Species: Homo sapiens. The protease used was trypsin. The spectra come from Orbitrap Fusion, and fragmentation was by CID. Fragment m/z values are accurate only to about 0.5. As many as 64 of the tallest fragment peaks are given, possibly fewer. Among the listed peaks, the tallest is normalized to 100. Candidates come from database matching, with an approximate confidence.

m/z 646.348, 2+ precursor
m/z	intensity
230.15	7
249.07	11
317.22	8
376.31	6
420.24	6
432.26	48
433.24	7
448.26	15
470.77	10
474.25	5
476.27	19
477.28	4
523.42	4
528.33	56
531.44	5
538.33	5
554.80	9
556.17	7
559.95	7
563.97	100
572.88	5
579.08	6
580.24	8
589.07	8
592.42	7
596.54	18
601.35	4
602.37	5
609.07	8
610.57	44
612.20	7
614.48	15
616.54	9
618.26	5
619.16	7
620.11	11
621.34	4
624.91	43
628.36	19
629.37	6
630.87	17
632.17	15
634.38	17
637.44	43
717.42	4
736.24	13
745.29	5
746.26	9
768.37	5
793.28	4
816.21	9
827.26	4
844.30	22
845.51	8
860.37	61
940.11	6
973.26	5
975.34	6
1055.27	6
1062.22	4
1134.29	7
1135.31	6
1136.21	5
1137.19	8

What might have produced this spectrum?
* [TMT6plex]-SMPSLDLSGR (confident)

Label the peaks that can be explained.
317.22: b1
420.24: a2
432.26: y4
433.24: y4 M+1
448.26: b2
632.17: b4
637.44: p-H2O^2+
717.42: a5
745.29: b5
844.30: y8
860.37: b6
975.34: y9